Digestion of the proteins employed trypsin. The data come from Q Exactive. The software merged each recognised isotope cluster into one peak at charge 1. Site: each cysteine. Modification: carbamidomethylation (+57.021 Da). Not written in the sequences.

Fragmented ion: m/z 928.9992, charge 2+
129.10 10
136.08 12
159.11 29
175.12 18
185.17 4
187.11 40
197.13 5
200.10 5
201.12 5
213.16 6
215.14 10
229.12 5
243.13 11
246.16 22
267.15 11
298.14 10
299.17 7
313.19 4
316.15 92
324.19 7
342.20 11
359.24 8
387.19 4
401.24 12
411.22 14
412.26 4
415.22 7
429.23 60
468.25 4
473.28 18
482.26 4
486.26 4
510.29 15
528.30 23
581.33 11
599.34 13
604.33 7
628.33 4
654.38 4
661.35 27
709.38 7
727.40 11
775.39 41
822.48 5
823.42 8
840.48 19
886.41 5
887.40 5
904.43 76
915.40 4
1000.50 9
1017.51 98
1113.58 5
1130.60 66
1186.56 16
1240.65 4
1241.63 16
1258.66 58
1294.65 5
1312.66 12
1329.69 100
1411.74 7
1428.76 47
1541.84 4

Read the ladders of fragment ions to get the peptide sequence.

The neutral mass is 1855.984 Da for the 2+ precursor at m/z 928.9992.

y ions, from the C-terminus, starting at water plus a proton (19.018):
y1 175.12: +156.10 = R
y2 246.16: +71.04 = A
y3 359.24: +113.08 = L/I
y4 473.28: +114.04 = N
y5 604.33: +131.05 = M
y6 661.35: +57.02 = G
y7 775.39: +114.04 = N
y8 904.43: +129.04 = E
y9 1017.51: +113.08 = L/I
y10 1130.60: +113.09 = L/I
y11 1258.66: +128.06 = Q
y12 1329.69: +71.03 = A
y13 1428.76: +99.07 = V
y14 1541.84: +113.08 = L/I
Remainder from the last y ion to MH+: 315.15 = unidentified residues

Take a proton (1.007) as the start and read the b series from the N-terminus:
b2 187.11: +186.10 = possibly S + V (order not shown)
b3 316.15: +129.04 = E
b4 429.23: +113.08 = L/I
b5 528.30: +99.07 = V
b6 599.34: +71.04 = A
b7 727.40: +128.06 = Q
b8 840.48: +113.08 = L/I

Putting the steps together: <gap 186.10>ELVAQLLENGMNLAR. This is not a full sequence. Mass does not tell L from I, so L stands for either.

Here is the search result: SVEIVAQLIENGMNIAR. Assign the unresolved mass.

186.10 Da is SV, whose residues add up to 186.100.
Peptide mass: 1855.983 Da (calculated).

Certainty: 0.99
Annotation: a2 (159.11); y1 (175.12); int. IV-CO (185.17); b2 (187.11); int. AQ (200.10); int. VE-CO (201.12); int. IV (213.16); int. EI-CO (215.14); int. VE (229.12); int. EI (243.13); y2 (246.16); b3-H2O (298.14); int. VAQ (299.17); int. AQL (313.19); b3 (316.15); int. VEI-H2O (324.19); int. VEI (342.20); y3 (359.24); a4 (401.24); b4-H2O (411.22); int. IVAQ (412.26); b4 (429.23); y4 (473.28); b5-H2O (510.29); b5 (528.30); b6-H2O (581.33); b6 (599.34); y5 (604.33); y6 (661.35); b7 (727.40); y7 (775.39); b8-H2O (822.48); b8 (840.48); y8-H2O (886.41); y8-NH3 (887.40); y8 (904.43); y9-NH3 (1000.50); y9 (1017.51); y10-NH3 (1113.58); y10 (1130.60); y11-H2O (1240.65); y11-NH3 (1241.63); y11 (1258.66); y12-NH3 (1312.66); y12 (1329.69); y13-NH3 (1411.74); y13 (1428.76); y14 (1541.84)